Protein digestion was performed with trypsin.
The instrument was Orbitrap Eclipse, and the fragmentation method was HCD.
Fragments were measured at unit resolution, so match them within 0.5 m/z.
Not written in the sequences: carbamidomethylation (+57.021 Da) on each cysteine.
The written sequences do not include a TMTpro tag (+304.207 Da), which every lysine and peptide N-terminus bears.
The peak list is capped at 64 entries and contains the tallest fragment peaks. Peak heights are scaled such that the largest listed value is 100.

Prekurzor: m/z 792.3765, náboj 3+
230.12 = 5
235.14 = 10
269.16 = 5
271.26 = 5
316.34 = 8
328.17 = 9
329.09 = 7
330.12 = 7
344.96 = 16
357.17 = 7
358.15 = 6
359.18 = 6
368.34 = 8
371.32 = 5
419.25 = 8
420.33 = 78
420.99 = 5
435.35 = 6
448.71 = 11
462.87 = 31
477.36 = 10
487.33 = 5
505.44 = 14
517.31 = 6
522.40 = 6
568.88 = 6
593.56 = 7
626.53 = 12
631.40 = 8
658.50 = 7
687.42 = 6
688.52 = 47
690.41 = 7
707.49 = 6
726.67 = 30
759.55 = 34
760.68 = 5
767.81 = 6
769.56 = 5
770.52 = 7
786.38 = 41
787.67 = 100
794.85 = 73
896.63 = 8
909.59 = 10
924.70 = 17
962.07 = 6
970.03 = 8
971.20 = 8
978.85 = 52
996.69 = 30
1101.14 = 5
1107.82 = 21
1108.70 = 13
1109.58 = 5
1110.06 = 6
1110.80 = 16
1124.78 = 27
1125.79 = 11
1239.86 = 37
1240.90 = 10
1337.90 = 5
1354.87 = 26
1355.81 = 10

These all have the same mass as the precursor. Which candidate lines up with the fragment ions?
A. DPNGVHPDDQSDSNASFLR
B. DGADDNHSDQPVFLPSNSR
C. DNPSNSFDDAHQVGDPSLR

Answer: A, DPNGVHPDDQSDSNASFLR. Number of matched b and y ions: 24 for A, 5 for B and 4 for C.

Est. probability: 0.99
Ion assignments:
b3(2+) 316.34
b4(2+) 344.96
b1 420.33
y3 435.35
b6(2+) 462.87
y4-NH3 505.44
b2 517.31
y4 522.40
y5 593.56
b9(2+) 626.53
b3 631.40
b4 688.52
y6 707.49
y13(2+) 726.67
b5-H2O 769.56
b5-NH3 770.52
b5 787.67
y7 or y14(2+) 794.85
a6 896.63
y8 909.59
b6 924.70
y18(2+) 978.85
y9 996.69
b18(2+) 1101.14
y10 1124.78
y10 isotope 1125.79
y11 1239.86
y11 isotope 1240.90
y12 1354.87
y12 isotope 1355.81